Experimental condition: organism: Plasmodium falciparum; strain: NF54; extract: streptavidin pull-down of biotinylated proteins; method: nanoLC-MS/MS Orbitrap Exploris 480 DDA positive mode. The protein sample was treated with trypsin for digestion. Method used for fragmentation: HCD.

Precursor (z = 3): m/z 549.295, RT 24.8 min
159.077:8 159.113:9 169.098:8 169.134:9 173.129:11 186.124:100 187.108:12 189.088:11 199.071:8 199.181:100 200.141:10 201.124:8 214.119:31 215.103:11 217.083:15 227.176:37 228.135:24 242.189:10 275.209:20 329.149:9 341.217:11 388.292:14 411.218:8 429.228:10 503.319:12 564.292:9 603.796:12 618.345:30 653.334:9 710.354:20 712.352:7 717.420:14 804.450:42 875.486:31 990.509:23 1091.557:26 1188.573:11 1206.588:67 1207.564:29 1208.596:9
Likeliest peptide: ILNVDTDASVDDIKK, 99%
Mods: none; Molecular formula: C70H120N18O27; Share of listed intensity explained: 88%; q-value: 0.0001
Assignments:
| m/z | ion |
|---|---|
| 186.124 | int. NV-CO |
| 199.181 | a2 |
| 1206.588 | y11 |
| 804.450 | y7 |
| 227.176 | b2 |
| 214.119 | int. NV |
| 875.486 | y8 |
| 618.345 | y5 |
| 1091.557 | y10 |
| 228.135 | int. LN |
| 990.509 | y9 |
| 710.354 | y13²⁺ |
| 275.209 | y2 |
| 217.083 | int. DT |
| 717.420 | y6 |
| 388.292 | y3 |
| 503.319 | y4 |
| 187.108 | int. SV |
| 603.796 | y11²⁺ |
| 189.088 | int. DT-CO |
| 215.103 | int. VD |
| 341.217 | b3 |
| 1188.573 | y11-H2O |
| 242.189 | int. IK |
| 200.141 | int. LN-CO |
| 159.113 | int. SV-CO |
| 653.334 | y12²⁺ |
| 329.149 | int. NVD |
| 169.098 | int. SV-H2O |
| 199.071 | int. DT-H2O |
| 159.077 | int. AS |